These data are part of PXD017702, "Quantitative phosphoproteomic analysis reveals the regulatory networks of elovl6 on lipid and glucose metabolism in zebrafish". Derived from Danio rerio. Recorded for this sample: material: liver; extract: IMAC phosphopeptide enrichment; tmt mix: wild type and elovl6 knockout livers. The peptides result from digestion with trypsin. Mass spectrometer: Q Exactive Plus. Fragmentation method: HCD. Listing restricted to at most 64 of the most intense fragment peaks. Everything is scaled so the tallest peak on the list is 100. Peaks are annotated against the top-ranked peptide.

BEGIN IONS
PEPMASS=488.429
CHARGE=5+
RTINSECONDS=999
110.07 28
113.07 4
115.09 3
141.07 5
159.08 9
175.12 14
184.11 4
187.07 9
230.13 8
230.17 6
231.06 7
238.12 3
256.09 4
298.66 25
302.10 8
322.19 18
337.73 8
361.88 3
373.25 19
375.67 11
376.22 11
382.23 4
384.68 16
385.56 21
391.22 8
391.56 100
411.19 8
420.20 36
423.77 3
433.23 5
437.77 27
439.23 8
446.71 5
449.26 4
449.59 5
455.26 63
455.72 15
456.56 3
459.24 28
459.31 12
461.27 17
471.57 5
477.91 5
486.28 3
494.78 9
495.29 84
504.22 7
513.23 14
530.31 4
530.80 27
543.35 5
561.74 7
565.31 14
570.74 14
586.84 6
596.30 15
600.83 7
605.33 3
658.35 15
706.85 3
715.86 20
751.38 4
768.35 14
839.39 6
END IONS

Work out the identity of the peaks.
175.12 y1 +R
322.19 y2 +F
459.24 y3 +H
230.13 y3++
596.30 y4 +H
298.66 y4++
768.35 y6 +GD
384.68 y6++
839.39 y7 +A
420.20 y7++
455.72 y8++ +A
513.23 y9++ +D
570.74 y10++ +D
337.73 b2++ +[TMT6plex]-SK[TMT6plex]
373.25 b3++ +A
437.77 b4++ +E
495.29 b5++ +D
530.80 b6++ +A
375.67 y6-H2O++
411.19 y7-H2O++
446.71 y8-H2O++
504.22 y9-H2O++
561.74 y10-H2O++
486.28 b5-H2O++
565.31 b7-H3PO4++
600.83 b8-H3PO4++
658.35 b9-H3PO4++
715.86 b10-H3PO4++
751.38 b11-H3PO4++
159.08 DA-CO internal
187.07 DA internal
231.06 DD internal
302.10 ADD internal
110.07 Imm-H
230.17 whole tag

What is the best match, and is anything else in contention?
[TMT6plex]-SK[TMT6plex]AEDAS[Phospho]ADDAAGDHHFR
Match confidence: 99%
Other contenders: nothing close

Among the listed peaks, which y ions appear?
y1, y2, y3, y4, y6, y7, y8, y9 and y10.

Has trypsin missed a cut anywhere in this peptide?
1 missed: after K2.

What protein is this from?
SERPINE1 mRNA-binding protein 1 isoform X1 (serbp1a, F1Q5Q3), residues 306 to 323.